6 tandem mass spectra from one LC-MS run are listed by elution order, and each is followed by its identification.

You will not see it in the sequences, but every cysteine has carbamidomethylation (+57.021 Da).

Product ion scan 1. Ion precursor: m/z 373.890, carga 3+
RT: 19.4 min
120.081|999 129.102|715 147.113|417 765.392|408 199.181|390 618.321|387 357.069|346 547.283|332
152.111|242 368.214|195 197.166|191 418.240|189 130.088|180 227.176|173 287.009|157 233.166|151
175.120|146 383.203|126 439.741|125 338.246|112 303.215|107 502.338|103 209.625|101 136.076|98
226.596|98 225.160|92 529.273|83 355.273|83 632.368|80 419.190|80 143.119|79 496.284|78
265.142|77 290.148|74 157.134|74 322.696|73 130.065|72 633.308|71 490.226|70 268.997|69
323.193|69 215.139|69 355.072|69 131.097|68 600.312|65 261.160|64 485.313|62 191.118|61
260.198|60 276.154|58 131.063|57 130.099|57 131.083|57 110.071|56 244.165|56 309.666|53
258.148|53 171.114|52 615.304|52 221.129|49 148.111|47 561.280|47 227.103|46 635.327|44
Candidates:
- KLLFAEDRK: very high
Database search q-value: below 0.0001
Identified fragments:
  120.081 immonium F
  129.102 y1-H2O
  130.088 y1-NH3
  147.113 y1
  152.111 y2²⁺
  199.181 int LL-CO
  209.625 y3²⁺
  225.160 b2-NH3
  227.176 int LL
  233.166 int LF-CO
  261.160 int LF
  265.142 y4-H2O²⁺
  303.215 y2
  309.666 y5²⁺
  338.246 b3-NH3
  355.273 b3
  368.214 prec-NH3³⁺
  383.203 y6²⁺
  418.240 y3
  439.741 y7²⁺
  485.313 b4-NH3
  496.284 y8²⁺
  502.338 b4
  529.273 y4-H2O
  547.283 y4
  600.312 y5-H2O
  618.321 y5
  765.392 y6

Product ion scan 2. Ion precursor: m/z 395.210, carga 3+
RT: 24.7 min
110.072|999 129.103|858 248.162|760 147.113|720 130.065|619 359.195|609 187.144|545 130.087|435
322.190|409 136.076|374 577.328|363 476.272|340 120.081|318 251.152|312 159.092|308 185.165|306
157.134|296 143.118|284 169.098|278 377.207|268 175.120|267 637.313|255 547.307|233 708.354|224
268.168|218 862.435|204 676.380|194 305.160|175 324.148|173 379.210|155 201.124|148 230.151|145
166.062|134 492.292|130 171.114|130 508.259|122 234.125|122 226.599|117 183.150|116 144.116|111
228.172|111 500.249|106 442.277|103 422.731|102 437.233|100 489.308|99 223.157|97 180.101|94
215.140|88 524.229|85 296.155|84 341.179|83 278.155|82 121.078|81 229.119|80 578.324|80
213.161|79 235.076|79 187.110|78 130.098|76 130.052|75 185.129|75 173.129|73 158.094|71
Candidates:
- ALHWEAVETK: very high
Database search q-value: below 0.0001
Identified fragments:
  110.072 immonium H
  129.103 y1-H2O
  130.087 y1-NH3
  143.118 int AV-CO
  147.113 y1
  157.134 a2
  159.092 immonium W
  171.114 int AV
  180.101 y3-H2O²⁺
  185.129 b2
  201.124 int VE-CO
  223.157 int LH-CO
  229.119 int VE
  230.151 y2-H2O
  248.162 y2
  251.152 int LH
  322.190 b3
  324.148 int HW
  359.195 y3-H2O
  377.207 y3
  437.233 int LHW
  476.272 y4
  500.249 y8²⁺
  524.229 int HWEA
  547.307 y5
  637.313 b5
  708.354 b6
  862.435 y7

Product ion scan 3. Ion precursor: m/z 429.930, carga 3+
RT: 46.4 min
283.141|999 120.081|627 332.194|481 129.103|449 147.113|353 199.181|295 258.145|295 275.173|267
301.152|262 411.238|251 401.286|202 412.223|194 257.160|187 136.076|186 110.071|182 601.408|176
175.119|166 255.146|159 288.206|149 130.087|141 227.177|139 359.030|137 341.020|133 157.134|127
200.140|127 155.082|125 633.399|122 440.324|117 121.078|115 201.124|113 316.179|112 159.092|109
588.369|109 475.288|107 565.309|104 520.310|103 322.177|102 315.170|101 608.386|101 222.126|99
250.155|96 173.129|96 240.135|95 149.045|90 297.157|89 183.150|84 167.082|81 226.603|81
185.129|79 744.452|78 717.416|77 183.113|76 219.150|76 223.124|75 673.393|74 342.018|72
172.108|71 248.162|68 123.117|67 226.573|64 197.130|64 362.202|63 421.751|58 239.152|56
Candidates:
- KLVVMELLNTK: high
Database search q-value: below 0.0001
Identified fragments:
  129.103 y1-H2O
  130.087 y1-NH3
  147.113 y1
  248.162 y2
  362.202 y3
  440.324 b4
  475.288 y4
  588.369 y5
  717.416 y6

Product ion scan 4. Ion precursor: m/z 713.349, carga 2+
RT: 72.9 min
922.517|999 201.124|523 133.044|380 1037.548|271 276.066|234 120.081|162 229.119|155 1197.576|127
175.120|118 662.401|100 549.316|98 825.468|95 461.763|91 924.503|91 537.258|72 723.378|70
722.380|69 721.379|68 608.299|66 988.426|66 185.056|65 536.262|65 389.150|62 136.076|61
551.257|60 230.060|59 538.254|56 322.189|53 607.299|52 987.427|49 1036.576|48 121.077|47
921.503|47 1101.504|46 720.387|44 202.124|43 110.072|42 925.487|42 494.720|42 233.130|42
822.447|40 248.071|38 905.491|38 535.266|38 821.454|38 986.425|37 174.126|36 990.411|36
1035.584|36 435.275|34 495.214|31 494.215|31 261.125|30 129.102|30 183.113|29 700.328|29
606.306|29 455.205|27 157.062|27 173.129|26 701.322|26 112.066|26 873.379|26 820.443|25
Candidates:
- DLCDPYLNLFR: very high
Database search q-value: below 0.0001
Identified fragments:
  120.081 immonium F
  133.044 immonium C(cam)
  136.076 immonium Y
  175.120 y1
  201.124 a2
  229.119 b2
  233.130 int PY-CO
  248.071 int CD-CO
  261.125 int PY
  276.066 int CD
  322.189 y2
  389.150 b3
  435.275 y3
  461.763 y7²⁺
  549.316 y4
  662.401 y5
  825.468 y6
  905.491 y7-NH3
  922.517 y7
  1037.548 y8
  1197.576 y9

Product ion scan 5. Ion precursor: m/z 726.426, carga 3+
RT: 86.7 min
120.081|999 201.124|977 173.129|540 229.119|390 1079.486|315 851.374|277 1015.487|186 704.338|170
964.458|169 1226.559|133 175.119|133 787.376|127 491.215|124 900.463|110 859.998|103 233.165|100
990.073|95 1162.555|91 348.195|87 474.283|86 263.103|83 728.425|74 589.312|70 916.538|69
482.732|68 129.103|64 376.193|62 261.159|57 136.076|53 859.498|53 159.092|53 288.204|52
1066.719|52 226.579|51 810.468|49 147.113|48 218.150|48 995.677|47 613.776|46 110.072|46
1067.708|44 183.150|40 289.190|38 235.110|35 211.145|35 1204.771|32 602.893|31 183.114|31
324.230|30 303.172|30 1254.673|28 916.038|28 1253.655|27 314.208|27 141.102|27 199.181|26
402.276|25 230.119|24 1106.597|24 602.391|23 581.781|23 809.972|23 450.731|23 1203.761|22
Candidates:
- SLFLVNDWHAGLVPILLAAK: high
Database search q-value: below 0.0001
Identified fragments:
  110.072 immonium H
  120.081 immonium F
  129.103 y1-H2O
  147.113 y1
  159.092 immonium W
  173.129 a2
  183.114 b2-H2O
  183.150 int PI-CO
  201.124 b2
  211.145 int PI
  218.150 y2
  233.165 int LF-CO
  261.159 int LF
  289.190 y3
  324.230 int PIL
  348.195 b3
  402.276 y4

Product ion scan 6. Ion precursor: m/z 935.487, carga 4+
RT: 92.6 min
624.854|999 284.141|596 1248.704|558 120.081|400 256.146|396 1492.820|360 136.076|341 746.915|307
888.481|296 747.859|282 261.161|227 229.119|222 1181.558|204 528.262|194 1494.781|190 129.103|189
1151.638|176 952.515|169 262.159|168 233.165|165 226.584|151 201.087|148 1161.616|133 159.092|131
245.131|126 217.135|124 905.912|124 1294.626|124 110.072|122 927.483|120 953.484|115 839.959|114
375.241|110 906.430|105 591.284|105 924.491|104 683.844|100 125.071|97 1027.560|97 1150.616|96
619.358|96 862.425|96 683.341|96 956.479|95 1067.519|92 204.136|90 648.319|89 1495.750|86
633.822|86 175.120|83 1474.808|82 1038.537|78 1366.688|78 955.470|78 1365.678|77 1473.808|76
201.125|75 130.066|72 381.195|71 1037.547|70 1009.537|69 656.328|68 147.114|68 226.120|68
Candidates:
- IDVFSKDFDNIAEVELGAPWPFPPLEATATLAHK: high
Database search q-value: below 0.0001
Identified fragments:
  110.072 immonium H
  120.081 immonium F
  129.103 y1-H2O
  147.114 y1
  159.092 immonium W
  201.087 int AE
  201.125 a2
  217.135 int PF-CO
  226.120 int GAP
  229.119 b2
  245.131 int PF
  256.146 int PW-CO
  284.141 int PW
  381.195 int PWP
  528.262 int PWPF
  591.284 b10²⁺
  624.854 y12²⁺
  683.341 b12²⁺
  683.844 b12²⁺+i
  746.915 y14²⁺
  747.859 b13²⁺
  839.959 y15²⁺
  888.481 y16²⁺
  924.491 y9-NH3
  952.515 y18²⁺
  1067.519 b9
  1151.638 y11
  1181.558 b10
  1248.704 y12
  1294.626 b11
  1365.678 b12
  1366.688 b12+i
  1474.808 y14-H2O
  1492.820 y14

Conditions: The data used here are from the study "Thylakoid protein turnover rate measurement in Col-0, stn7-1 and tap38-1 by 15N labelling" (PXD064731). The sample under study is from Arabidopsis thaliana. Experimental condition: strain: Col-0; genotype: wild type; treatment: 15N metabolic labelling. Digestion of the proteins employed trypsin. The fragmentation method was HCD, and the measurements were made on Orbitrap Exploris 240.